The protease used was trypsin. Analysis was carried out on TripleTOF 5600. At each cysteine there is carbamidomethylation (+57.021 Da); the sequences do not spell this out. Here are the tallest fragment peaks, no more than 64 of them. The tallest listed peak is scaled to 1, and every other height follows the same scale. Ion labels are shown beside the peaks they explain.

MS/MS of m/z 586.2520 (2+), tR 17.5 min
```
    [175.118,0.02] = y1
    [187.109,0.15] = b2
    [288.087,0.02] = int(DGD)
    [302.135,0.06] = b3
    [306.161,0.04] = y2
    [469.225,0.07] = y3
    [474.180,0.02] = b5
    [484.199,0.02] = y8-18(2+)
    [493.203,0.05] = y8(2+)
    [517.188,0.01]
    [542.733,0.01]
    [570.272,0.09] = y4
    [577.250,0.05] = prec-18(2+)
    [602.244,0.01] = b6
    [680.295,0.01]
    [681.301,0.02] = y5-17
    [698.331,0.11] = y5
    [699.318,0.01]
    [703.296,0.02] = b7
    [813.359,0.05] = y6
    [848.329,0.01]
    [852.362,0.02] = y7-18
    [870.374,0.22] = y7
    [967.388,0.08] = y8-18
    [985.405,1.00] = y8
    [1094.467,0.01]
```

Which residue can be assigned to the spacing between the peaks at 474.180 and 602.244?
The residue matching the gap of 128.064 is glutamine (Q), residue mass 128.059.

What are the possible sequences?
SVDGDQTYMR, probability 99%

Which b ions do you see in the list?
b2, b3, b5, b6 and b7.